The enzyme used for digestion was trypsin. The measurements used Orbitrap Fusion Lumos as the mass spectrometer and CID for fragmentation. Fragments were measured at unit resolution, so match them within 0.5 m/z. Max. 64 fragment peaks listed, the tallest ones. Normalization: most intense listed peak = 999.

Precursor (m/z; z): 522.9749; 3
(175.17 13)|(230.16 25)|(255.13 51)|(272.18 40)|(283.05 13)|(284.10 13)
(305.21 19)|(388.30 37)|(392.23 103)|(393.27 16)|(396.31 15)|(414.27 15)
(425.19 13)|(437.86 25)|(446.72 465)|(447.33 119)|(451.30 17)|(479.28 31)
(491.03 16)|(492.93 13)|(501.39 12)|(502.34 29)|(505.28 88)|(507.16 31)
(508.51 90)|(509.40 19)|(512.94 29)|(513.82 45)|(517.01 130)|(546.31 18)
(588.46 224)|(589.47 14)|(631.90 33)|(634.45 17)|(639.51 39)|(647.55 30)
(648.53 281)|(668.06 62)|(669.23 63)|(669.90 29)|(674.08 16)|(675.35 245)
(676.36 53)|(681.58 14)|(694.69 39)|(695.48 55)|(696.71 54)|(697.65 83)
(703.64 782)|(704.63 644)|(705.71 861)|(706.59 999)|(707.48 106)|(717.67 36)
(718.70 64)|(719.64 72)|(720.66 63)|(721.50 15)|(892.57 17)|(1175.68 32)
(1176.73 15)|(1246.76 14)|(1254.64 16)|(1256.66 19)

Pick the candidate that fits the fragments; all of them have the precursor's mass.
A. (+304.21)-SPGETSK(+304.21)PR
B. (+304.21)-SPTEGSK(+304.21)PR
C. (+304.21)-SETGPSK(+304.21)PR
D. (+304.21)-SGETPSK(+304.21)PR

Choice A ((+304.21)-SPGETSK(+304.21)PR). b and y ions that find a matching peak: 13 for A, 11 for B, 9 for C and 9 for D.

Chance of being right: 99%
Assigned peaks: y2-NH3+ = 255.13 | y2+ = 272.18 | b1+ = 392.23 | b1+ isotope = 393.27 | y5-H2O++ = 437.86 | y5++ = 446.72 | y6-H2O++ = 502.34 | precursor-H2O+++ = 517.01 | y8++ = 588.46 | b7-H2O++ = 639.51 | b7++ = 648.53 | b4+ = 675.35 | b4+ isotope = 676.36 | y5+ = 892.57 | y8+ = 1175.68 | y8+ isotope = 1176.73